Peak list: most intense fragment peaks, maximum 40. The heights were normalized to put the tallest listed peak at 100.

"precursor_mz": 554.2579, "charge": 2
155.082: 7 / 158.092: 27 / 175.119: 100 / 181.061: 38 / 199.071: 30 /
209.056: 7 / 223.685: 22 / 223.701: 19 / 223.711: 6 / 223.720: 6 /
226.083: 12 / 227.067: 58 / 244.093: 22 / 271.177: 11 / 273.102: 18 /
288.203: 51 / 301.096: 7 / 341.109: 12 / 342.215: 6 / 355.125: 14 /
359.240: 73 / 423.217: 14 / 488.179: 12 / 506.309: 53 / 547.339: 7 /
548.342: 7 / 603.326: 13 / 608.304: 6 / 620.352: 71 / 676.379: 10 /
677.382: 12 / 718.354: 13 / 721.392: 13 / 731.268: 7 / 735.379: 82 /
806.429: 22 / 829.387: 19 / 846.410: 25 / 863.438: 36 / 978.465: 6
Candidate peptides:
- EDQDNFAIR: 0.99
Modifications: none; Formula: C46H70N14O18; Monoisotopic mass: 1106.4993 Da; Mass error: +1.8 ppm; Share of listed intensity explained: 70%
Ions assigned: y1-NH3 = 158.092, y1 = 175.119, b2-H2O = 227.067, DQ internal = 244.093, y2-NH3 = 271.177, y2 = 288.203, y3-NH3 = 342.215, b3-H2O = 355.125, y3 = 359.240, y7-H2O^2 = 423.217, y4 = 506.309, y5-NH3 = 603.326, y5 = 620.352, y6-NH3 = 718.354, b6-H2O = 731.268, y6 = 735.379, y7-NH3 = 846.410, y7 = 863.438, y8 = 978.465

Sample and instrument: The sample was obtained from Cajanus cajan. Recorded for this sample: material: leaf. Digest: trypsin. These spectra were measured on Q Exactive HF.